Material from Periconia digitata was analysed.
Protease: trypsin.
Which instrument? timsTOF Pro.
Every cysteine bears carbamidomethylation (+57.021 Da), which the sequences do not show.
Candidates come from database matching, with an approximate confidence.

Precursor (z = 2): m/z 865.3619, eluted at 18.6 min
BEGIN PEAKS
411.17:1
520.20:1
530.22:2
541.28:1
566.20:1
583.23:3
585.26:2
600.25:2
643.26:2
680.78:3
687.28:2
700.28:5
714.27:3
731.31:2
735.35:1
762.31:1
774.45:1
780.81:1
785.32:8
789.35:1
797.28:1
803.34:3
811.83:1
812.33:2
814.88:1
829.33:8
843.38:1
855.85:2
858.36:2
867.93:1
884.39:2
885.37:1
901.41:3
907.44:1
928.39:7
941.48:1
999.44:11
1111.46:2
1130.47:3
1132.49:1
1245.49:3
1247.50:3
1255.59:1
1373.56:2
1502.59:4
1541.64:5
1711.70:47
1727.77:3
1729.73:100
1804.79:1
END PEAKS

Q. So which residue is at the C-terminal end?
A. Alanine [A].

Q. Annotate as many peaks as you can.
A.
| m/z | ion |
|---|---|
| 585.26 | y6 |
| 700.28 | y7 +D |
| 829.33 | y8 +E |
| 928.39 | y9 +V |
| 999.44 | y10 +A |
| 1130.47 | y11 +M |
| 1245.49 | y12 +D |
| 1373.56 | y13 +Q |
| 687.28 | y13++ |
| 1502.59 | y14 +E |
| 600.25 | b5 |
| 731.31 | b6 +M |
| 901.41 | b8 +AV |
| 1541.64 | b14 |
| 583.23 | b5-NH3 |
| 714.27 | b6-NH3 |
| 785.32 | b7-NH3 |
| 884.39 | b8-NH3 |
| 762.31 | b14-H2O++ |
| 811.83 | b15-H2O++ |
| 812.33 | b15-NH3++ |
| 1729.73 | prec |

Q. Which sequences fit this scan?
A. QVEQDMAVEDDGSHVA
Match probability: 99%
Other candidates: none found

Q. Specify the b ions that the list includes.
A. b5, b6, b8 and b14.

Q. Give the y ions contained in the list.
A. y6, y7, y8, y9, y10, y11, y12, y13 and y14.